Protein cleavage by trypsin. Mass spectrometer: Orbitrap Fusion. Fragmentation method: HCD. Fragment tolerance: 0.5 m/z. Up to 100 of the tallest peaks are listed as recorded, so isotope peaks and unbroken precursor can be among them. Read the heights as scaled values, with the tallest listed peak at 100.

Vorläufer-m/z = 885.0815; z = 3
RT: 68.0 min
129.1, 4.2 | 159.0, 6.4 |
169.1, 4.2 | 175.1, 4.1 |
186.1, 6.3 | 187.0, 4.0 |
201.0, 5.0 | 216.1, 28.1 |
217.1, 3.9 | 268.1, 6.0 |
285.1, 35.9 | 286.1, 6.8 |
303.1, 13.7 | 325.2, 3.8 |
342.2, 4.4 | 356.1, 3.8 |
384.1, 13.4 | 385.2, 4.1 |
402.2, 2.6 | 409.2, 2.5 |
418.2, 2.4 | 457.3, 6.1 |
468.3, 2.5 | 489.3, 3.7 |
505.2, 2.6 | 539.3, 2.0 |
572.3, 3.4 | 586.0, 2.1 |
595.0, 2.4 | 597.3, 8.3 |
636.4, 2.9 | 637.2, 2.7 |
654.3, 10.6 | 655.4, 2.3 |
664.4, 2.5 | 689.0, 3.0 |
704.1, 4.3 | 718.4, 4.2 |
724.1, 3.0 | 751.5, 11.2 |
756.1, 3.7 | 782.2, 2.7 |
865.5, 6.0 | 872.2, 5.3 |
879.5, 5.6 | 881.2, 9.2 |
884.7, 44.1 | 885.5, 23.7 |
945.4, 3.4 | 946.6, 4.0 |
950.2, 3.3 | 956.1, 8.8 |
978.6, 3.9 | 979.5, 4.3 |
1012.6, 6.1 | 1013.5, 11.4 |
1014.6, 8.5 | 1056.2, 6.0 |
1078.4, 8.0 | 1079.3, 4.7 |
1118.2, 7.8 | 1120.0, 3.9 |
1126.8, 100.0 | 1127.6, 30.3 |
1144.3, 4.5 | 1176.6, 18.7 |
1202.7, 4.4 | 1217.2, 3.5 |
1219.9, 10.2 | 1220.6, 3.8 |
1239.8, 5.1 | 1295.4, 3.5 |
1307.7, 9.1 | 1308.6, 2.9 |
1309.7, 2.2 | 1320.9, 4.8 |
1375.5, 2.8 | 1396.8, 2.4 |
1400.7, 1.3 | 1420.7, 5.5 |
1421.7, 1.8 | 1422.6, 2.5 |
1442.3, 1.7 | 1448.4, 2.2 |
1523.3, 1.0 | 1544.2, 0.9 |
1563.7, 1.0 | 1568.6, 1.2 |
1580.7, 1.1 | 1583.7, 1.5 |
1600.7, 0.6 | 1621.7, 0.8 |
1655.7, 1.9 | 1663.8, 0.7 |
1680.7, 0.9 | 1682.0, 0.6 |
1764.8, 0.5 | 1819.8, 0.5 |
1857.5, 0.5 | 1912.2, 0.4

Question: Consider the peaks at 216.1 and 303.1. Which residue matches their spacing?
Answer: Between the peaks lies a gap of 87.0, matching serine (S), for which the residue mass is 87.0.

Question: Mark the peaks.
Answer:
- 597.3: y5
- 654.3: y6 +G
- 1013.5: y10
- 1176.6: y11 +Y
- 1307.7: y12 +M
- 1420.7: y13 +L
- 956.1: y17++
- 1012.6: y18++ +L
- 1078.4: y19++ +M
- 1126.8: y20++ +P
- 751.5: y20+++
- 1219.9: y22++ +SV
- 216.1: b2 +SQ
- 303.1: b3 +S
- 402.2: b4 +V
- 129.1: y1-H2O
- 636.4: y6-H2O
- 285.1: b3-H2O
- 384.1: b4-H2O
- 945.4: a9
- 655.4: y6 iso1
- 1014.6: y10 iso1
- 1308.6: y12 iso1
- 1421.7: y13 iso1

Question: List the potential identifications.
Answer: SQSVPMLDDEMLMYGSSKGPPQQK
ID confidence: secure, 99%